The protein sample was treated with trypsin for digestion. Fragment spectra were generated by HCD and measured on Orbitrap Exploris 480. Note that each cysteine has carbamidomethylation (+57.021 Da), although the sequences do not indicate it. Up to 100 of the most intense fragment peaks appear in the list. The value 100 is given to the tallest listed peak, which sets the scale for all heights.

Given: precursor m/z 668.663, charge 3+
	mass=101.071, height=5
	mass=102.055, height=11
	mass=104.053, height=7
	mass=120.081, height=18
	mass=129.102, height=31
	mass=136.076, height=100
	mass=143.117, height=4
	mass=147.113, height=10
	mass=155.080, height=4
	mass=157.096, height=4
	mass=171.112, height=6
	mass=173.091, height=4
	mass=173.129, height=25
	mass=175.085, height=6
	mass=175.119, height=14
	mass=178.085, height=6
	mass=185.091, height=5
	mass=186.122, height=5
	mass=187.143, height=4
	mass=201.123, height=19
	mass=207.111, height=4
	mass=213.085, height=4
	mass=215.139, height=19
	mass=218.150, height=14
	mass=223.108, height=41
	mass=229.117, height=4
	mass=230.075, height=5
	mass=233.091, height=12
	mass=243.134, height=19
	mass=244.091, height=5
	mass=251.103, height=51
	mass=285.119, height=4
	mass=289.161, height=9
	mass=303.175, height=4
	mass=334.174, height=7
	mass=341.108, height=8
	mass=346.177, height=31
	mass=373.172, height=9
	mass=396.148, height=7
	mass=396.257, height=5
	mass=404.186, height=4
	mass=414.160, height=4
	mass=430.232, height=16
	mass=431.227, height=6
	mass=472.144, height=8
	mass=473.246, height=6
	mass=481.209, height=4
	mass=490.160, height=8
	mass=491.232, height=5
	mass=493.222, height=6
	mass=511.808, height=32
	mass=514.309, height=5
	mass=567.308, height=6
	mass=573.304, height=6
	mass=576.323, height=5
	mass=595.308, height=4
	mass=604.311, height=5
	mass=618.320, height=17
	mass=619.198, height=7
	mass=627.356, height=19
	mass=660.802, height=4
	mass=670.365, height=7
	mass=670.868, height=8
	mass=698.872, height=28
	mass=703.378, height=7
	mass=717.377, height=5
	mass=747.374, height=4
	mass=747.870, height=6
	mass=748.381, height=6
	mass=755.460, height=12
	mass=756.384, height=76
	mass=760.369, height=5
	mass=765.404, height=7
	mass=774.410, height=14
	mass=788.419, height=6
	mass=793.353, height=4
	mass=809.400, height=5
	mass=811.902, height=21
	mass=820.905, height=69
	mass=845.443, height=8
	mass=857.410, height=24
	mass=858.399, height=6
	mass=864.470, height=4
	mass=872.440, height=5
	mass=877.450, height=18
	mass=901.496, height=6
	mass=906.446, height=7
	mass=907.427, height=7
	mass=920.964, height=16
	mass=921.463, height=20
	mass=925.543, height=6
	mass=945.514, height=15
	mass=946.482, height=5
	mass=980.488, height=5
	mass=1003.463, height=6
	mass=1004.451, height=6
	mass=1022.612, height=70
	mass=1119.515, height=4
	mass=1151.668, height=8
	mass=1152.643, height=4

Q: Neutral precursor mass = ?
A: The m/z less the proton mass (1.00728), all multiplied by 3, is 2002.967 Da.

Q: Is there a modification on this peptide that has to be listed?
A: Yes: deamidation on N5.

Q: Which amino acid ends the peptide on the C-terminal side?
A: That is arginine (R).

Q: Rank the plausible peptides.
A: YSIEN[Deamidated]GGMEPGLKNPLGAR
Assignment confidence: confident, 99%
Lower-ranked matches: nothing close

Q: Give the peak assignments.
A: 102.06 immonium E; 104.05 immonium M; 136.08 immonium Y; 143.12 GL-CO internal; 155.08 PG internal; 171.11 GL internal; 173.13 SI-CO internal; 175.12 y1+; 201.12 SI internal; 215.14 IE-CO internal; 223.11 a2+; 230.08 N[Deamidated]GG internal; 233.09 b2-H2O+; 243.13 IE internal; 251.10 b2+; 303.18 y3+; 346.18 b3-H2O+; 396.26 PGLK internal; 493.22 b4+; 511.81 y10++; 576.32 y11++; 627.36 y6+; 670.37 y13++; 670.87 y13++ iso1; 698.87 y14++; 747.37 y15-H2O++; 747.87 y15-NH3++; 755.46 y7+; 756.38 y15++; 811.90 y16-H2O++; 820.91 y16++; 877.45 y17++; 906.45 b18-H2O++; 920.96 y18++; 921.46 y18++ iso1; 925.54 y9+; 1022.61 y10+; 1151.67 y11+

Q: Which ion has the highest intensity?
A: Ion immonium Y is the peak at m/z 136.076: the immonium ion of tyrosine.

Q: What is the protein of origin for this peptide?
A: L,D-TPase catalytic domain-containing protein (RL1297, Q1MJR7, Rhizobium johnstonii), residues 169 to 187; number of other genes with the same peptide: 6.